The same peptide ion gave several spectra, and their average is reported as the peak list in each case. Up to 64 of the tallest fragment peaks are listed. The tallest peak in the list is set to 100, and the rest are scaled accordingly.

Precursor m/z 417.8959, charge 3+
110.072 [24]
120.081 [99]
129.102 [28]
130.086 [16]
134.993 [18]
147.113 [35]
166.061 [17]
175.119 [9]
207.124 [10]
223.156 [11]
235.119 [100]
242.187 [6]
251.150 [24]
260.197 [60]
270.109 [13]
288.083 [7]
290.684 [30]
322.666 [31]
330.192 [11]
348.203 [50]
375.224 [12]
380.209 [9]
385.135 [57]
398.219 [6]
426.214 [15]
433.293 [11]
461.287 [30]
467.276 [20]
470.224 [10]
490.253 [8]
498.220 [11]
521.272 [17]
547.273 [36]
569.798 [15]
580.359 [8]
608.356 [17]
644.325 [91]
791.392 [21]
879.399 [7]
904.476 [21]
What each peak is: imm H 110.072, imm F 120.081, y1-H2O 129.102, y1-NH3 130.086, y1 147.113, internal-PH-CO 207.124, internal-HL-CO 223.156, internal-PH 235.119, y2-H2O 242.187, internal-HL 251.150, y2 260.197, internal-PGD 270.109, internal-GDD 288.083, y6^2+ 322.666, b3-H2O 330.192, b3 348.203, y3 375.224, internal-PGDD 385.135, internal-HLF 398.219, a4 433.293, b4 461.287, y4 490.253, internal-PGDDL 498.220, y9^2+ 521.272, y5 547.273, y10^2+ 569.798, a5 580.359, b5 608.356, y6 644.325, y7 791.392, y8 904.476
Candidate: IPHLFPGDDLK
Match confidence: 99%
Modified residues: none | Chemical formula: C59H90N14O16 | Monoisotopic mass: 1250.6659 Da | Cleavages seen: 10 of 10 | Order not fixed by the main ion series: none

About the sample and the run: The biological source of the sample is Escherichia coli. Ion dissociation was performed by HCD.